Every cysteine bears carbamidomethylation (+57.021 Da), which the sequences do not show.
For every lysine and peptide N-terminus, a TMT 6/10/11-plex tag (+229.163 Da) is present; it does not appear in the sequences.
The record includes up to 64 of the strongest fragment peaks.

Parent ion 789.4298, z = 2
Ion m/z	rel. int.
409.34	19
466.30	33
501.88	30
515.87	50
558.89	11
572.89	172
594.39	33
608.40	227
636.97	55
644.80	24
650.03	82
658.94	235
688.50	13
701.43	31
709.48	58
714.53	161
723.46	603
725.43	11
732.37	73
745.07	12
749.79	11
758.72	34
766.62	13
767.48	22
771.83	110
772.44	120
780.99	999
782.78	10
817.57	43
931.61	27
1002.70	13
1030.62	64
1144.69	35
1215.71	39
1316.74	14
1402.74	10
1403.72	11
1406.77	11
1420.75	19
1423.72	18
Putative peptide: TKENVNATEN
ID confidence: almost certain, 99%
Molecular formula: C60[13C]8H114N16[15N]2O24 | Monoisotopic mass: 1576.8462 Da | Bond coverage: 8 of 9 | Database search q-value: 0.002 | Protein: Importin-5 (IPO5, O00410) | Residues: 962-971 | Taxon: Homo sapiens | Neutral mass: 1576.845 Da | Order not shown by the fragments: T1-K2
Assigned peaks: b5++ = 515.87, b6++ = 572.89, b7++ = 608.40, b8-H2O++ = 650.03, b8++ = 658.94, b2 = 688.50, b9-H2O++ = 714.53, b9++ = 723.46, b3 = 817.57, b4 = 931.61, b5 = 1030.62, b6 = 1144.69, b7 = 1215.71, b8 = 1316.74

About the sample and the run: This one is from Homo sapiens. The sample: fraction: 17. Digested with trypsin. Fragmentation was carried out by CID, with Orbitrap Fusion Lumos as the instrument. Expect fragment mass errors of up to 0.5 m/z.